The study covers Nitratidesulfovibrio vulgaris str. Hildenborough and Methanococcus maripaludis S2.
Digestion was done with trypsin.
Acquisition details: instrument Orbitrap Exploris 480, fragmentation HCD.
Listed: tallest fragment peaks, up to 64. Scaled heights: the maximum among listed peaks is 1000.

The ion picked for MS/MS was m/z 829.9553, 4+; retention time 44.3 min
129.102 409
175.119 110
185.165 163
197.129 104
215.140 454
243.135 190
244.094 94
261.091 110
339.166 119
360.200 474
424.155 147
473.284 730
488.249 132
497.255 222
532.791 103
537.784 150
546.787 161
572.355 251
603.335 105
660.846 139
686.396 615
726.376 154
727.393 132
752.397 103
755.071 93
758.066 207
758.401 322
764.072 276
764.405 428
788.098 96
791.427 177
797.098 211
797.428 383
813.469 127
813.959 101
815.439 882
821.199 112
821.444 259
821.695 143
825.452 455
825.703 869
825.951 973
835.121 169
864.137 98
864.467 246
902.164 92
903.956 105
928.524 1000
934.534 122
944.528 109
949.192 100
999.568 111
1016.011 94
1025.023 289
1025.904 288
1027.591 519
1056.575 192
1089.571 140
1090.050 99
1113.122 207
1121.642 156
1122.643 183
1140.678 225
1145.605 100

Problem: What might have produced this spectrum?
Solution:
- ELNEKIHEVLDENKDLEKLVLENVLGQR, probability 0.99

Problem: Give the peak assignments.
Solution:
175.119  y(1) +R
360.200  y(3) +GQ
473.284  y(4) +L
572.355  y(5) +V
686.396  y(6) +N
815.439  y(7) +E
928.524  y(8) +L
1027.591  y(9) +V
1140.678  y(10) +L
813.469  y(14)(2+)
934.534  y(16)(2+) +NK
1056.575  y(18)(2+) +DE
1113.122  y(19)(2+) +L
864.137  y(22)(3+) +HEV
944.528  y(24)(3+) +KI
243.135  b(2) +EL
727.393  b(6)
864.467  b(7) +H
497.255  b(8)(2+) +E
546.787  b(9)(2+) +V
603.335  b(10)(2+) +L
660.846  b(11)(2+) +D
903.956  b(15)(2+)
1025.023  b(17)(2+) +LE
726.376  b(18)(3+) +K
1145.605  b(19)(2+) +L
764.072  b(19)(3+)
797.098  b(20)(3+) +V
797.428  y(7)-H2O
339.166  b(3)-H2O
488.249  b(8)-H2O(2+)
537.784  b(9)-H2O(2+)
1016.011  b(17)-H2O(2+)
215.140  a(2)
825.452  precursor-H2O(4+)
825.703  precursor-NH3(4+)
244.094  int. NE
764.405  b(19)(3+) 13C
825.951  precursor-NH3(4+) 13C

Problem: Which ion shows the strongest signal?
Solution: mz=928.524; ion=y(8); description=the last 8 residues (LENVLGQR), charge 1+

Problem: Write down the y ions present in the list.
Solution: y1, y3, y4, y5, y6, y7, y8, y9, y10, y14, y16, y18, y19, y22 and y24.

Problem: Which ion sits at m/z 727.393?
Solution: Peak m/z 727.393 -> b(6): the first 6 residues (ELNEKI), charge 1+.

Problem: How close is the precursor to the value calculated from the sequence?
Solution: Referenced to the computed m/z of 829.9491, the error is +7.4 ppm.